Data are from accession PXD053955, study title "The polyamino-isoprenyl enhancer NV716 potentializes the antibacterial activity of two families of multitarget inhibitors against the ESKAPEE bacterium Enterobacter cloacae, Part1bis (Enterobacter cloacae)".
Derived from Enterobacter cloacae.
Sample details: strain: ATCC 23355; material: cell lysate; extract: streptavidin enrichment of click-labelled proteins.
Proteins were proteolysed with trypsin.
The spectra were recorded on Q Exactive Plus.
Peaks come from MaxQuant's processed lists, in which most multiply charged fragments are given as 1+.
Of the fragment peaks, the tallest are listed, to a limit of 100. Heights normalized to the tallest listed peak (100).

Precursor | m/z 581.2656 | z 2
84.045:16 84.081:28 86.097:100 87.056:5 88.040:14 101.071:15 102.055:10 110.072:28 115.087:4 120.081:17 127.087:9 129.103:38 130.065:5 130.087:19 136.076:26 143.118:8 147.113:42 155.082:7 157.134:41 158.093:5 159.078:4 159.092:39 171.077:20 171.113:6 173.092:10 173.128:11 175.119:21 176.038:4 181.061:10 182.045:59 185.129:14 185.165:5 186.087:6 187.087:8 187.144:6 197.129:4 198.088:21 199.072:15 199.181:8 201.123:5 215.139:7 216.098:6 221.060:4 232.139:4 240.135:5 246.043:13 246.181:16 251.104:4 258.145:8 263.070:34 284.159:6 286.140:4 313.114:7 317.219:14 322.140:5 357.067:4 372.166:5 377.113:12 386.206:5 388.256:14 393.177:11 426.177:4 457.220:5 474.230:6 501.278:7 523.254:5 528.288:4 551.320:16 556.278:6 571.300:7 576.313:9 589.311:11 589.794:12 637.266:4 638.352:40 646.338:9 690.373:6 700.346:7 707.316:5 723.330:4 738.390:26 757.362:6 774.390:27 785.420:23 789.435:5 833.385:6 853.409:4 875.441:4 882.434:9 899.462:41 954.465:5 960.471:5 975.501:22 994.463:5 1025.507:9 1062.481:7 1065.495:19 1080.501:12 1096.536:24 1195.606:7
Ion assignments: y(1) 147.113, y(8) 899.462, y(6) 638.352, y(1)-H2O 129.103, b(2) 263.070, imm K-NH3 84.081, imm Y 136.076, y(7) 785.420, y(1)-NH3 130.087, imm F 120.081, y(5) 551.320, y(2) 246.181, b(2)-CH4SO 199.072, y(3) 317.219, y(4) 388.256, a(1) 88.040, b(3) 377.113, SYAA internal 393.177, y(8)-NH3 882.434, b(3)-CH4SO 313.114, imm N 87.056, SYA internal 322.140
Interpretation: DM[Oxidation]NFSYAAVK (99%)
Mods: oxidation on M2
Formula: C51H76N12O17S
Theoretical neutral mass: 1160.5172 Da
Intensity explained: 33%
Cleavages seen: 8 of 9